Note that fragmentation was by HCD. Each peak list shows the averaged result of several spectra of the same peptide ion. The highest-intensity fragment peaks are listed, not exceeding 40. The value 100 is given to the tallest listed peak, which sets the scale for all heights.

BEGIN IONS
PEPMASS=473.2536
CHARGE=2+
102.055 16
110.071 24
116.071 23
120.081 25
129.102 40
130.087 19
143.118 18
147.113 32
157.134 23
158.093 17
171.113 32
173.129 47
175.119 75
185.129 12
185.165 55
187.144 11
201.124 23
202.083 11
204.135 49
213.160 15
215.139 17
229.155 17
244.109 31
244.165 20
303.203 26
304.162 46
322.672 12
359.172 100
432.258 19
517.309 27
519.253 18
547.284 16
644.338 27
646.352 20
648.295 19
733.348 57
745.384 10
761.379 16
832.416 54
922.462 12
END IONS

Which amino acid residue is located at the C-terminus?
Arginine, written R.

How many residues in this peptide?
A total of 9 residues.

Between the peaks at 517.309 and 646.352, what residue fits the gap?
Here the gap is 129.043, a match for glutamate (E) with its residue mass of 129.043.

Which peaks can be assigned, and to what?
102.06,immonium E
143.12,a2
158.09,y1-17
171.11,b2
175.12,y1
517.31,y5
646.35,y6
832.42,y8

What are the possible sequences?
#1 LGEEGATLR (firm)